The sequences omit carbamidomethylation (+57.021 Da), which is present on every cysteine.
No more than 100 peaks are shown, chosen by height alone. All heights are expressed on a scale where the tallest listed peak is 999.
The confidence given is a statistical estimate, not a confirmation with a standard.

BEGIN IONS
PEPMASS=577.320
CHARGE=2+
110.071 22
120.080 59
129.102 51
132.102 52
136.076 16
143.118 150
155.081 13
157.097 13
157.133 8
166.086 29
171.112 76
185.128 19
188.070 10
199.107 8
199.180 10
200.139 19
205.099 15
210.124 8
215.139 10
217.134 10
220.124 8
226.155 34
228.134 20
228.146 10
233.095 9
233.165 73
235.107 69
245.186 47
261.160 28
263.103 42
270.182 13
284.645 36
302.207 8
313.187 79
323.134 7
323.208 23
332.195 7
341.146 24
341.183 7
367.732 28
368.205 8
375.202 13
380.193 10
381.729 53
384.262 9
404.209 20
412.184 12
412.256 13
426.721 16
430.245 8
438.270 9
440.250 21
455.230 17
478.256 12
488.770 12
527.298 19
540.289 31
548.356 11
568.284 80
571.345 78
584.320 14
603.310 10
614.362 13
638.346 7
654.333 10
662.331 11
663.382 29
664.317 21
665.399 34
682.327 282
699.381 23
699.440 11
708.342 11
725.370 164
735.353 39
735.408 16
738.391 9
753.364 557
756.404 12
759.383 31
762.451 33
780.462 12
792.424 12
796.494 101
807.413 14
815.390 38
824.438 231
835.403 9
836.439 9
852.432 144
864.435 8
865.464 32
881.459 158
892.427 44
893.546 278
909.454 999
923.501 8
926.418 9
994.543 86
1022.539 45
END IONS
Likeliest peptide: RANPENAVGIL (prob. 0.99)
Elemental formula: C49H84N16O16; Calculated mass: 1152.6251 Da; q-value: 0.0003; Taxon: Caenorhabditis elegans
Fragment assignments:
129.102 int VG-CO
132.102 y1
143.118 int AV-CO
157.097 int VG
171.112 int AV
228.134 int AVG
228.146 b2
245.186 y2
270.182 int VGI
284.645 b5 2+
302.207 y3
323.134 int NPE-H2O
341.146 int NPE
412.184 int ANPE
426.721 b8 2+
455.230 b9 2+
540.289 a5
568.284 b5
654.333 a6
664.317 b6-H2O
682.327 b6
725.370 a7
735.353 b7-H2O
753.364 b7
824.438 a8
835.403 b8-NH3
852.432 b8
881.459 a9
892.427 b9-NH3
909.454 b9
994.543 a10
1022.539 b10

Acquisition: The specimen is from Caenorhabditis elegans. Experimental condition: strain: syp-4::ha(ie29); gfp::cosa-1(meIs8); genotype: HA-tagged SYP-4, GFP-tagged COSA-1; material: meiotic nuclei from germline; time: young adult (48 hours after L1); medium: peptone-enriched nematode growth medium with E. coli OP50; treatment: bait: anti-HA antibody (SYP-4::HA); extract: anti-HA immunoprecipitation, in-gel digestion. The digestion used chymotrypsin.